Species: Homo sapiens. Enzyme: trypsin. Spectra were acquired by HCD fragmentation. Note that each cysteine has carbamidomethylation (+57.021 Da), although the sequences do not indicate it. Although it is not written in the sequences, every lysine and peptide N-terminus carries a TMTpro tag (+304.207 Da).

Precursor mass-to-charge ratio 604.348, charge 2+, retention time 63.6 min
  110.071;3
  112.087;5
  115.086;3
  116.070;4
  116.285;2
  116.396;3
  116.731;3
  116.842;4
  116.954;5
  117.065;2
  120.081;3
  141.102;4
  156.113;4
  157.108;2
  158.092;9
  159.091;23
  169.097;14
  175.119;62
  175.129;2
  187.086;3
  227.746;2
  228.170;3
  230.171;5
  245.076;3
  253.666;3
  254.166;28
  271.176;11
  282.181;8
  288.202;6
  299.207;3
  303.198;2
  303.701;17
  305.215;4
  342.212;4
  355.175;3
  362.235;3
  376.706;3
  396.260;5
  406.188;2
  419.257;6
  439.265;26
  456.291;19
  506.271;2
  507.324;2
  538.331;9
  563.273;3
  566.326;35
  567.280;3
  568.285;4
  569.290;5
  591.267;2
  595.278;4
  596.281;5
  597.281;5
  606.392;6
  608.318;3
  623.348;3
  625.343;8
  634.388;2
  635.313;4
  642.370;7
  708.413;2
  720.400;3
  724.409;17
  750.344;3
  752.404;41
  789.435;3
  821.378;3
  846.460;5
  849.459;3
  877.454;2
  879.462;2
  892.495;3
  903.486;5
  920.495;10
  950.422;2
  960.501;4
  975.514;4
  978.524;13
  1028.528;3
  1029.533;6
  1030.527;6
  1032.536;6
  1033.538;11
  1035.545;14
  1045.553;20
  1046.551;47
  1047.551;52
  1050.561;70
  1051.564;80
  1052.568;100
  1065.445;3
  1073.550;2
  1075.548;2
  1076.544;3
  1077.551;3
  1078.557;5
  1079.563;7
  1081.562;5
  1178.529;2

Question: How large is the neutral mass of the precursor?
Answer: Neutral mass: 1206.681 Da; formula: (m/z − 1.00728) × 2.

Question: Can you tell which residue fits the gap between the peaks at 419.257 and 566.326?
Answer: It works out to 147.069, which fits phenylalanine (F) (residue mass 147.068).

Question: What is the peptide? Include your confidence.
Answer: GGFWPALR (confidence 0.99)

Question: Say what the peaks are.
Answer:
mz,ion
175.119,y1
752.404,b4
566.326,b3
439.265,y4-NH3
159.091,W immonium
456.291,y4
724.409,a4
271.176,y2-NH3
920.495,b6
158.092,y1-NH3
538.331,a3
282.181,internal-PAL
625.343,y5-NH3
642.370,y5
419.257,b2
288.202,y2
846.460,y7
112.087,R-NH3 immonium
342.212,y3-NH3
305.215,intact tag
849.459,b5
355.175,internal-WPA
120.081,F immonium
892.495,a6
789.435,y6
362.235,b1
157.108,y1-H2O

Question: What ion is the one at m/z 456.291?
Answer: For m/z 456.291, the assignment is y4: the last 4 residues (PALR), charge 1+.

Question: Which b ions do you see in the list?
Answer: b1, b2, b3, b4, b5 and b6.